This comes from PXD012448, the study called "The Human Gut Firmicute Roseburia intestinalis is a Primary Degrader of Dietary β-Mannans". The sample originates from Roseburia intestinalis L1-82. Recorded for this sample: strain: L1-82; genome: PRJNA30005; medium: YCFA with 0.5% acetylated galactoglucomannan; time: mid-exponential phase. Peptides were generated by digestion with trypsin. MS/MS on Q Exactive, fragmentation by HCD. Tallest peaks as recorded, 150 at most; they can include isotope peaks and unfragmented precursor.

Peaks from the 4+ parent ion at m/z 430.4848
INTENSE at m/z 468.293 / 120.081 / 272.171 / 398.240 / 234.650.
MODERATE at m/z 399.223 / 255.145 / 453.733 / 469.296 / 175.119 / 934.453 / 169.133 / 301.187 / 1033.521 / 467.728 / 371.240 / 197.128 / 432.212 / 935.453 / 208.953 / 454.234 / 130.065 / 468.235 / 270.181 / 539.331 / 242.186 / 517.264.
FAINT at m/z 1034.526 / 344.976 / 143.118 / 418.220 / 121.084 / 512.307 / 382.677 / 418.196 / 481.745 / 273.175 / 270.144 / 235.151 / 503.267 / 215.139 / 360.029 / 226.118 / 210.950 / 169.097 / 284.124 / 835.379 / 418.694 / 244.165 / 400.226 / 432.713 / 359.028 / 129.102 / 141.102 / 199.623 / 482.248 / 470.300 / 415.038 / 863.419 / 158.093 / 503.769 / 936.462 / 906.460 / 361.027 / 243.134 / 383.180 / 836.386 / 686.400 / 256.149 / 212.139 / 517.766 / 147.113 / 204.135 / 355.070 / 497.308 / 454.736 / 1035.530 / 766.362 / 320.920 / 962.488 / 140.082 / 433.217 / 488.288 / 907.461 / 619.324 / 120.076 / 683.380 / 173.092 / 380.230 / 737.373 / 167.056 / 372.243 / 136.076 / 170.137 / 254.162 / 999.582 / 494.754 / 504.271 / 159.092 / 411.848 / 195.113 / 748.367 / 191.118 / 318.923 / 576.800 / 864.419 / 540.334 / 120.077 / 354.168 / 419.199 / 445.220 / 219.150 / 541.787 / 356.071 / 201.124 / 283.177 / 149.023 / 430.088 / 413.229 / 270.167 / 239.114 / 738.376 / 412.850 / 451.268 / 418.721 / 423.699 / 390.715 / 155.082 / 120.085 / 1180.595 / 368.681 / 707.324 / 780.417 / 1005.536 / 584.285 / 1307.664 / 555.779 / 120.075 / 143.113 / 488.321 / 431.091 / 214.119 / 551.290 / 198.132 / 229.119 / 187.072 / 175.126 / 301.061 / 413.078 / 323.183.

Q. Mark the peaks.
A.
  175.119 y(1)
  272.171 y(2)
  371.240 y(3)
  468.293 y(4)
  234.650 y(4) 2+
  539.331 y(5)
  270.167 y(5) 2+
  686.400 y(6)
  169.097 b(2)
  584.285 b(5)
  835.379 b(8)
  418.196 b(8) 2+
  934.453 b(9)
  467.728 b(9) 2+
  1033.521 b(10)
  517.264 b(10) 2+
  1180.595 b(11)
  158.093 y(1)-NH3
  254.162 y(2)-H2O
  255.145 y(2)-NH3
  451.268 y(4)-NH3
  141.102 a(2)
  906.460 a(9)
  169.133 internal-PV-CO
  197.128 internal-PV
  214.119 internal-GGV
  226.118 internal-PQ
  239.114 internal-TH
  707.324 internal-PQWTHG
  120.081 F immonium
  159.092 W immonium
  121.084 F immonium M+1
  170.137 internal-PV-CO M+1
  198.132 internal-PV M+1
  235.151 y(4) 2+ M+1
  256.149 y(2)-NH3 M+1
  273.175 y(2) M+1
  372.243 y(3) M+1
  418.694 b(8) 2+ M+1
  419.199 b(8) 2+ M+2
  468.235 b(9) 2+ M+1
  469.296 y(4) M+1
  470.300 y(4) M+2
  517.766 b(10) 2+ M+1
  540.334 y(5) M+1
  836.386 b(8) M+1
  907.461 a(9) M+1
  935.453 b(9) M+1
  936.462 b(9) M+2
  1034.526 b(10) M+1
  1035.530 b(10) M+2

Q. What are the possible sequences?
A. APQWTHGGVVFAPVPR 99%